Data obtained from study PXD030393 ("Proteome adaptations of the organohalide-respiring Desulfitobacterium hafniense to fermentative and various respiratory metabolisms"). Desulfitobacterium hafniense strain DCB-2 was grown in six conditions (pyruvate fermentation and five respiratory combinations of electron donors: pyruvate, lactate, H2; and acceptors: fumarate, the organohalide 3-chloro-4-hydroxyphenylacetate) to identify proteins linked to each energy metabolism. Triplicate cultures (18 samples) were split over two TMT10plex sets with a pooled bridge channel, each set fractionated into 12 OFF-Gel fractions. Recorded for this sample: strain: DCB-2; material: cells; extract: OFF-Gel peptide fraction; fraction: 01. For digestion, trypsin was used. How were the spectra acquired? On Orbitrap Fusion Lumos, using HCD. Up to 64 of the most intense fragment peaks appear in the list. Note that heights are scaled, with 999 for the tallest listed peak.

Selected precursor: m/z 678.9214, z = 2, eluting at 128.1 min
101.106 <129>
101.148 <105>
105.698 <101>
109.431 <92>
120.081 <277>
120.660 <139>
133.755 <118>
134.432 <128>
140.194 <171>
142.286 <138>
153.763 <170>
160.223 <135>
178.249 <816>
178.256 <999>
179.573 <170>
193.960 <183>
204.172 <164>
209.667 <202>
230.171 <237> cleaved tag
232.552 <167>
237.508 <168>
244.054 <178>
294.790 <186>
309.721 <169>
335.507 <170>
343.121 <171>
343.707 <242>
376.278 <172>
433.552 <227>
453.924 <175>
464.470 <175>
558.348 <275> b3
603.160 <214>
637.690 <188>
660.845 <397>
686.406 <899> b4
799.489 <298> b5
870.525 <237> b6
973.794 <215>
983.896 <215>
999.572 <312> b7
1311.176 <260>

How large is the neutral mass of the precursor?
With 1.00728 as the proton mass, (m/z − 1.00728) × 2 = 1355.828 Da.

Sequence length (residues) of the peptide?
10 residues.

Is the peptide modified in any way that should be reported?
Yes, this peptide carries a TMT 6/10/11-plex tag on the N-terminus.

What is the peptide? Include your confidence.
(+229.16)-NTIQIAELLL
Confidence: 95%

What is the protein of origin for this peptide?
Aspartate-semialdehyde dehydrogenase (asd, B8FQZ0), residues 320 to 329.